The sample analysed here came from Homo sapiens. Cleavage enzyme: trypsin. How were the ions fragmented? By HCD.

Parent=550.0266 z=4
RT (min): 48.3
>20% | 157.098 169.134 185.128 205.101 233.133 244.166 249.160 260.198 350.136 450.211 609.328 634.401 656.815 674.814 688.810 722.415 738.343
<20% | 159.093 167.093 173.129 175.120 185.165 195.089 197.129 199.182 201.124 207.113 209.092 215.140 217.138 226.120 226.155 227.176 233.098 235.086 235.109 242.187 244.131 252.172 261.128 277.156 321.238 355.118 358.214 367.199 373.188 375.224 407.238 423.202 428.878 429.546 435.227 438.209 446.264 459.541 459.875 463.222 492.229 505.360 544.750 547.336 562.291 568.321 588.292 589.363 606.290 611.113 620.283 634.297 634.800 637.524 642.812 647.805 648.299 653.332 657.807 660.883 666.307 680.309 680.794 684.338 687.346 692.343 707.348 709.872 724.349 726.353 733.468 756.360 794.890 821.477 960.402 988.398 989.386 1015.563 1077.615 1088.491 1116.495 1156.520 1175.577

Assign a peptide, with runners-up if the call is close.
M(ox)LKDKFNEC(cam)GHVLYADIK (99%)

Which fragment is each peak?
260.20 is y2+ | 375.22 is y3+ | 446.26 is y4+ | 609.33 is y5+ | 722.42 is y6+ | 821.48 is y7+ | 1015.56 is y9+ | 1175.58 is y10+ | 588.29 is y10++ | 261.13 is b2+ | 620.28 is b10++ | 688.81 is b11++ | 459.54 is b11+++ | 738.34 is b12++ | 794.89 is b13++ | 684.34 is b17+++ | 242.19 is y2-H2O+ | 197.13 is b2-CH4SO+ | 233.13 is a2+ | 350.14 is YAD internal | 355.12 is C(cam)GH internal | 463.22 is LYAD internal | 459.88 is b11+++ iso1

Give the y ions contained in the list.
y2, y3, y4, y5, y6, y7, y9 and y10.